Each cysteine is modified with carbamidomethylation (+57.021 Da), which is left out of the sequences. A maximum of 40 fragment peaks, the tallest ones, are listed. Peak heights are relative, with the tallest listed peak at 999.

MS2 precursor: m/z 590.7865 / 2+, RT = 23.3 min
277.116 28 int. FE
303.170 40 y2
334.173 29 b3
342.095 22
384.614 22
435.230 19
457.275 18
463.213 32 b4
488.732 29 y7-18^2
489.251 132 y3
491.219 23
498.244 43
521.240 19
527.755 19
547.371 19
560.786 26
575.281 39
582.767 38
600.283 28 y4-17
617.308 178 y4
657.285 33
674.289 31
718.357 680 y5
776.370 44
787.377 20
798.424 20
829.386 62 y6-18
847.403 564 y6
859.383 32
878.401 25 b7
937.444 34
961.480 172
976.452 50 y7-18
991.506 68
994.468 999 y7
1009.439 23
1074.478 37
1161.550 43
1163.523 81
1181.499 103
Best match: SVFETQWQR
Confidence: high
Molecular formula: C53H77N15O16
Precursor mass error: -7.5 ppm
Matched intensity: 73%
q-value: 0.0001
Specificity: one end was not made by the enzyme

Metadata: Species of origin: Periconia digitata. Sample conditions: strain: Y3 (CNCM I-4278); material: mycelium. Enzymatic digestion was performed using trypsin. Data acquired on timsTOF Pro.